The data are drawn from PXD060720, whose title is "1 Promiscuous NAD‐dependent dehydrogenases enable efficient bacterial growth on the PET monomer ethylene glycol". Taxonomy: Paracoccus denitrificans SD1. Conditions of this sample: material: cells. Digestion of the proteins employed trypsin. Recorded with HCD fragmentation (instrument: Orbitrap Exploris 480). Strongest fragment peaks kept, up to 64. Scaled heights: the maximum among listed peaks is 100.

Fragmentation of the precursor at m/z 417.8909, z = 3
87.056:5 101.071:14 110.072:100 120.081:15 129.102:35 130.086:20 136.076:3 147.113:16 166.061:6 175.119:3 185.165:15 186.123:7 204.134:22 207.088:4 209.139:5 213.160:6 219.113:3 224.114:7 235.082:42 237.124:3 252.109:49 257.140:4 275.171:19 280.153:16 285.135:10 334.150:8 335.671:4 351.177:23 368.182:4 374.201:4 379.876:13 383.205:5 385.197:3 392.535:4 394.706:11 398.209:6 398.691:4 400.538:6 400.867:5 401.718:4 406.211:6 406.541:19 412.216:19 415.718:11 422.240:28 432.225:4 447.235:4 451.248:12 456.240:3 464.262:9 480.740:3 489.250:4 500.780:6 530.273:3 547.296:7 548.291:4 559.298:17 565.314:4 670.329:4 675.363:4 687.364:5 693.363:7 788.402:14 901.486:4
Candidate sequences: {"NHVLTQHFAGK": "99%"}
Mods: none; Formula: C56H86N18O15; Calculated monoisotopic mass: 1250.6520 Da; Explained intensity: 85%; Backbone bonds with an ion: 10 of 10; Taxon: Paracoccus denitrificans; Measured neutral mass: 1250.651 Da; Order not fixed by the main ion series: none
What each peak is: 147.113 [y1], 204.134 [y2], 275.171 [y3], 422.240 [y4], 559.298 [y5], 280.153 [y5²⁺], 687.364 [y6], 788.402 [y7], 394.706 [y7²⁺], 901.486 [y8], 451.248 [y8²⁺], 500.780 [y9²⁺], 379.876 [y10³⁺], 252.109 [b2], 351.177 [b3], 464.262 [b4], 565.314 [b5], 693.363 [b6], 415.718 [b7²⁺], 489.250 [b8²⁺], 129.102 [y1-H2O], 130.086 [y1-NH3], 186.123 [y2-H2O], 670.329 [y6-NH3], 335.671 [y6-NH3²⁺], 235.082 [b2-NH3], 334.150 [b3-NH3], 447.235 [b4-NH3], 547.296 [b5-H2O], 675.363 [b6-H2O], 480.740 [b8-NH3²⁺], 87.056 [a1], 224.114 [a2], 412.216 [prec-NH3³⁺], 185.165 [VL-CO internal], 213.160 [VL internal], 219.113 [FA internal], 257.140 [HF-CO internal], 285.135 [HF internal], 101.071 [imm Q], 110.072 [imm H], 120.081 [imm F]